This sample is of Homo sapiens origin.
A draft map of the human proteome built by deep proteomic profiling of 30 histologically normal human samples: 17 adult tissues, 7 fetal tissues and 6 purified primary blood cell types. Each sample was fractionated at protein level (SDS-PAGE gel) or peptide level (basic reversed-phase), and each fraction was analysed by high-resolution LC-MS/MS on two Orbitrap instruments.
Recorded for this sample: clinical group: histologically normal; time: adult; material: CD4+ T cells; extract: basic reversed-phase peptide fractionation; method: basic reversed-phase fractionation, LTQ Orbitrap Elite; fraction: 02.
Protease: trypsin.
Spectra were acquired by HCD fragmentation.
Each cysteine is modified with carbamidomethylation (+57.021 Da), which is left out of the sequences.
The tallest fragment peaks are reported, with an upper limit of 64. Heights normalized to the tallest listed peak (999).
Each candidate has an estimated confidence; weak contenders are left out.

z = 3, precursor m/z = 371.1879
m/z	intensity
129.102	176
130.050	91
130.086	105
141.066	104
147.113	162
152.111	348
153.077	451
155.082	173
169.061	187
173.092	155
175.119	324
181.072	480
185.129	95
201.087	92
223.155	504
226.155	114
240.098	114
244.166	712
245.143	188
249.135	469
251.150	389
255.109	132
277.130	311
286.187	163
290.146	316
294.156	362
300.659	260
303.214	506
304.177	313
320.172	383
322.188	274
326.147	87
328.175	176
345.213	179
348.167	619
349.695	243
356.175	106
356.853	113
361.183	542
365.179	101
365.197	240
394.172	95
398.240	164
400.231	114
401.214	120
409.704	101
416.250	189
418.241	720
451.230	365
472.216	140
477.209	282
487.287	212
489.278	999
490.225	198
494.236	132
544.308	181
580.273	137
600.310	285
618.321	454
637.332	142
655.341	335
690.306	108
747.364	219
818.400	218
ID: [Carbamyl]-HIAEEADRK
Reliability: very strong, 99%
Modifications: carbamylation on the N-terminus
Calculated mass: 1110.5418 Da
Measured neutral mass: 1110.542 Da
Labelled peaks: 489.278 y4, 418.241 y3, 303.214 y2, 181.072 b1, 618.321 y5, 153.077 a1, 294.156 b2, 152.111 y2 2+, 600.310 y5-H2O, 300.659 y5-H2O 2+, 365.197 b3, 747.364 y6, 818.400 y7, 245.143 y4 2+, 129.102 y1-H2O, 286.187 y2-NH3, 147.113 y1, 173.092 AE-CO internal, 472.216 EADR internal, 494.236 b4, 401.214 y3-NH3, 400.231 y3-H2O, 130.086 y1-NH3, 409.704 y7 2+, 185.129 IA internal, 201.087 AE internal